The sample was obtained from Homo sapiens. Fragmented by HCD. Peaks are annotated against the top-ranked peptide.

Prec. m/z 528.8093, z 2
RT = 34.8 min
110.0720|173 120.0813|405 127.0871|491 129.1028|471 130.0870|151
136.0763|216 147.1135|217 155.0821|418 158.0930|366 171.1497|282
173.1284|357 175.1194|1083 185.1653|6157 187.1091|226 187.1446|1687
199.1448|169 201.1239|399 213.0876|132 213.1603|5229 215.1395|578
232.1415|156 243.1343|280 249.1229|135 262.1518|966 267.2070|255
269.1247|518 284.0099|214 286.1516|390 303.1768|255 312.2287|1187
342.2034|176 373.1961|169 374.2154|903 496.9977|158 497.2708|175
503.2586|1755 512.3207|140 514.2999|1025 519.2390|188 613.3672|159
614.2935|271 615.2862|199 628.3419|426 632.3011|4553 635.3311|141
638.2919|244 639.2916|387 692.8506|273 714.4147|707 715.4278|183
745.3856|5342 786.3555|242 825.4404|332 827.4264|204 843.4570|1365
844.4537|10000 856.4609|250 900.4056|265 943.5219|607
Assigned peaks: 175.1194 y1; 303.1768 y2; 374.2154 y3; 503.2586 y4; 632.3011 y5; 745.3856 y6; 373.1961 y6(2+); 844.4537 y7; 943.5219 y8; 213.1603 b2; 312.2287 b3; 158.0930 y1-17; 286.1516 y2-17; 614.2935 y5-18; 827.4264 y7-17; 185.1653 a2; 171.1497 int. VV-28; 199.1448 int. VV; 215.1395 int. LE-28; 243.1343 int. LE; 342.2034 int. VLE
Proposed sequence: LVVLEEAQR
Chance of being right: 0.99
Modifications: none | Formula: C46H81N13O15 | Monoisotopic mass: 1055.5975 Da | Protein match: Cobalamin binding intrinsic factor (CBLIF, P27352) | Taxon: Homo sapiens | Neutral mass: 1055.604 Da